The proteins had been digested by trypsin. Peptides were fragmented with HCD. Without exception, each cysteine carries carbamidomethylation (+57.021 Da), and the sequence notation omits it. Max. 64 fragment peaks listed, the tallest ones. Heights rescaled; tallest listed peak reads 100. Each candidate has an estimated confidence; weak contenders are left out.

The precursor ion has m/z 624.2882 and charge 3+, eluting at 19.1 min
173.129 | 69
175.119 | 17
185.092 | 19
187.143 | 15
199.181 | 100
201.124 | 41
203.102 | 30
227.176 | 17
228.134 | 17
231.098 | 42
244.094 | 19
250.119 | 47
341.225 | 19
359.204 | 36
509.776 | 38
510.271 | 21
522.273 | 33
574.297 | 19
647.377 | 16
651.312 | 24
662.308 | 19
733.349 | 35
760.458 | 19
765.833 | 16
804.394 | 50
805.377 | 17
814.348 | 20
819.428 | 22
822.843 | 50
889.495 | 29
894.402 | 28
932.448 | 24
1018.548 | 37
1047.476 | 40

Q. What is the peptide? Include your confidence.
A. IINYDDDKNEEYPSR, 0.99

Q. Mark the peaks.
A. y1 (175.119) | y3 (359.204) | y4 (522.273) | y5 (651.312) | y7 (894.402) | y12(2+) (765.833) | y13(2+) (822.843) | b2 (227.176) | b3 (341.225) | a2 (199.181)

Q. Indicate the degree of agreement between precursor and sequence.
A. The calculated m/z equals 624.2866; accordingly, the error equals +2.5 ppm.

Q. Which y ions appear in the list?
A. y1, y3, y4, y5, y7, y12 and y13.

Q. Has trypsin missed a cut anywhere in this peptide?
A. The missed-cleavage count is 1, with no cut after K8.